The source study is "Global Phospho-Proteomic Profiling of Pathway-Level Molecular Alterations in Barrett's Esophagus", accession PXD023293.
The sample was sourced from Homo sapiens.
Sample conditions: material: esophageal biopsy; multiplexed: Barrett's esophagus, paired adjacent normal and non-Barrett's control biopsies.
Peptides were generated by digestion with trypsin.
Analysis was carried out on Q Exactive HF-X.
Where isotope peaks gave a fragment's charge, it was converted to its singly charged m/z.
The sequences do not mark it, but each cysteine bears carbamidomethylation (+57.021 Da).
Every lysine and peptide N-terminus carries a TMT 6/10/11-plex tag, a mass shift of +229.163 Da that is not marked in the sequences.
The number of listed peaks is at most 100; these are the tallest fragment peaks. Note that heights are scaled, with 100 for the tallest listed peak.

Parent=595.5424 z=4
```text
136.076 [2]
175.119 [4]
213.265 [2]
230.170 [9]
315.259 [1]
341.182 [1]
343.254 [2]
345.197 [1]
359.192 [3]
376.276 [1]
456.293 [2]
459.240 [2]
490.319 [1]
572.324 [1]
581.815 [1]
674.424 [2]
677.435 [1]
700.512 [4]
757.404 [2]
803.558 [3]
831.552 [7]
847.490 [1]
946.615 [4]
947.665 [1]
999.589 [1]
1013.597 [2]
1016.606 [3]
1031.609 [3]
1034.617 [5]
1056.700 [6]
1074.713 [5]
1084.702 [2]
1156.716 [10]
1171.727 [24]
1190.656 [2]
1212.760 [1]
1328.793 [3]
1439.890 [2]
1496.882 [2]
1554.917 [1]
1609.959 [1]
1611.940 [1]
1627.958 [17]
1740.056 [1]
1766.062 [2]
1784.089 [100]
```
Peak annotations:
| m/z | ion |
|---|---|
| 376.28 | y(1) |
| 490.32 | y(3) |
| 136.08 | Imm-Y |
| 230.17 | intact tag |
Sequence: CESCAPGYEGNPIQPGGK (60%)
Neutral mass: 2378.140 Da